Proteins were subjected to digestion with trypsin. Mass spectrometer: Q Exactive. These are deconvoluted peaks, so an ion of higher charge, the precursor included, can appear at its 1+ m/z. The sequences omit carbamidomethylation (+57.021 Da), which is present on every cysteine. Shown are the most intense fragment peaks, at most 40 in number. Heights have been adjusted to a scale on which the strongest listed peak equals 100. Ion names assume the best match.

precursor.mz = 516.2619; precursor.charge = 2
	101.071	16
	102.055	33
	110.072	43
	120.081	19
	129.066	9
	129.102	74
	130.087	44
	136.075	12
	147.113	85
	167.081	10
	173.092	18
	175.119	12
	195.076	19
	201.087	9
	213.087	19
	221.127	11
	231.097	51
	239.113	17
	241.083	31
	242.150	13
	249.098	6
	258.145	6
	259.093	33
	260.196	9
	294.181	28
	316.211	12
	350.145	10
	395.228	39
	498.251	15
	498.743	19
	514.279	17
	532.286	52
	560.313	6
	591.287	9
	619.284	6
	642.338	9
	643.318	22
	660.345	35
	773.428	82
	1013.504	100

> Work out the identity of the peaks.
147.11 [y1], 294.18 [y2], 395.23 [y3], 532.29 [y4], 660.35 [y5], 773.43 [y6], 259.09 [b2], 129.10 [y1-H2O], 130.09 [y1-NH3], 514.28 [y4-H2O], 642.34 [y5-H2O], 643.32 [y5-NH3], 241.08 [b2-H2O], 619.28 [b5-H2O], 102.06 [a1], 231.10 [a2], 239.11 [int HT], 242.15 [int LQ], 101.07 [imm(Q)], 110.07 [imm(H)], 120.08 [imm(F)]

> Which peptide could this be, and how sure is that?
EELQHTFK
Match confidence: 99%
Alternatives: n/a

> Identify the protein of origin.
Lamin-B2 (lmnb2, B3DFN3), residues 256 to 263.

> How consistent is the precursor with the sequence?
The mass error is +0.9 ppm, as the calculated m/z is 516.2615.

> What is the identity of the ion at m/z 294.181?
At m/z 294.181: y2, corresponding to the last 2 residues (FK), charge 1+.

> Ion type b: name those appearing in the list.
b2.